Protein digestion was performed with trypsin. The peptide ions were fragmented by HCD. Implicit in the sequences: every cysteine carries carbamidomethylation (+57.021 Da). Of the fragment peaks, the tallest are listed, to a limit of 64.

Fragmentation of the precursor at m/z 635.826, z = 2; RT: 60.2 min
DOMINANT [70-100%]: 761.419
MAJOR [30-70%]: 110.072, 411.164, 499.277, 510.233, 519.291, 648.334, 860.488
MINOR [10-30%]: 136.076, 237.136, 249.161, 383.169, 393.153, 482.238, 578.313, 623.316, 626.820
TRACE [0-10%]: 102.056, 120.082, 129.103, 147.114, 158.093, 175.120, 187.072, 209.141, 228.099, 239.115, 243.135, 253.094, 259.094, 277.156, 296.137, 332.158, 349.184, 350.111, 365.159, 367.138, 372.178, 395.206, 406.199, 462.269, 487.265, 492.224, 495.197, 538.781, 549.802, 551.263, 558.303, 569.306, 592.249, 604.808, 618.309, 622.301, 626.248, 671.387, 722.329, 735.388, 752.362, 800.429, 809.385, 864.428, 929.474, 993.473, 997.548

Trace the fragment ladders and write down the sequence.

A neutral mass of 1269.637 Da follows from the precursor at m/z 635.826 with charge 2+.

y ions read from the C-terminal end; the starting point is water plus a proton (19.018):
y1 175.120: +156.102 = R
y3 349.184: +174.064 = tentatively S + S
y4 462.269: +113.085 = L/I
y5 519.291: +57.022 = G
y6 648.334: +129.043 = tentatively E
y7 761.419: +113.085 = L/I
y8 860.488: +99.069 = V
y9 997.548: +137.060 = H
Gap from the last y ion to MH+: 273.10 = a gap that could be C(+57.02) + L/I, or S + W

b series, N-terminal end first, starting from the mass of a proton (1.007):
b(n) 411.164: +410.157 = a gap, not read here
b(n) 510.233: +99.069 = V
b(n) 623.316: +113.083 = L/I
b(n) 752.362: +129.046 = tentatively E
b(n) 809.385: +57.023 = G

That gives [gap 273.10]HVL[gap 129.046]GL[gap 174.064]R; these steps do not settle the rest. L = Leu or Ile.

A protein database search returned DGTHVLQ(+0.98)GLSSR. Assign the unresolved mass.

The gap of 273.10 is DGT, calculated 273.096.
The gap of 129.046 is Q(+0.98), calculated 129.043.
The gap of 174.064 is SS, calculated 174.064.
Calculated mass 1269.631 Da; observed 1269.637 Da.

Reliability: 99%
Fragment matches: immonium H at 110.07, y1-NH3+ at 158.09, y1+ at 175.12, internal Q(+0.98)G at 187.07, internal HV-CO at 209.14, internal HV at 237.14, internal TH at 239.12, internal LQ(+0.98) at 243.14, internal GTH at 296.14, y3-NH3+ at 332.16, y3+ at 349.18, a4+ at 383.17, b4-H2O+ at 393.15, internal GTHV at 395.21, b4+ at 411.16, y4+ at 462.27, a5+ at 482.24, b5-H2O+ at 492.22, y9++ at 499.28, b5+ at 510.23, y5+ at 519.29, y10++ at 549.80, y11-H2O++ at 569.31, y11++ at 578.31, b6+ at 623.32, precursor-H2O++ at 626.82, y6+ at 648.33, b7+ at 752.36, y7+ at 761.42, b8+ at 809.39, y8+ at 860.49, y9+ at 997.55